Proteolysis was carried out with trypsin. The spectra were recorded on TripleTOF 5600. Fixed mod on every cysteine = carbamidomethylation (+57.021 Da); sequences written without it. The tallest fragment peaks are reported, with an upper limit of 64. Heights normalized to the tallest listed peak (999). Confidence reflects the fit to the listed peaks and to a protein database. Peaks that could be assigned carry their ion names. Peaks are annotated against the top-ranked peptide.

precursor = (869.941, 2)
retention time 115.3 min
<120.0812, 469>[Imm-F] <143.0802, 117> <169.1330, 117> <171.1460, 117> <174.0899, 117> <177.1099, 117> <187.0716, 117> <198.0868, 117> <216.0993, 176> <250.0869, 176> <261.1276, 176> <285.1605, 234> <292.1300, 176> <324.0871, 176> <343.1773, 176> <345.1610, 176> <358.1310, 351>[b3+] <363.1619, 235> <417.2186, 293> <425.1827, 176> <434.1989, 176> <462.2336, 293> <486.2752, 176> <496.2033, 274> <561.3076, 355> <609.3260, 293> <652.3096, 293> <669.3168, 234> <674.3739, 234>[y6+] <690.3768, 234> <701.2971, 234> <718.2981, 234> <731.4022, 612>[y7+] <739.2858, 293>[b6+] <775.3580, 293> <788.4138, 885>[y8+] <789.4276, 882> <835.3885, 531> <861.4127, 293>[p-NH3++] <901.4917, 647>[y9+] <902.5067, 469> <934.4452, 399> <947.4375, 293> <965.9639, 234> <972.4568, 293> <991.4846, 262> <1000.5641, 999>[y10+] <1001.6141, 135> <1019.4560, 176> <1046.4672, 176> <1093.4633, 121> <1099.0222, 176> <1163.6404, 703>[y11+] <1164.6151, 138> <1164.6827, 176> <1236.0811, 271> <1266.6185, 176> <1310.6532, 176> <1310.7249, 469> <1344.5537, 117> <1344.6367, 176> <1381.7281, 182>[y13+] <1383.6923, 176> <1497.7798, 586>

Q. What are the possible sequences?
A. NQDAFYVLGGISLEGR (0.99)

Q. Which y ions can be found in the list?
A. y6, y7, y8, y9, y10, y11 and y13.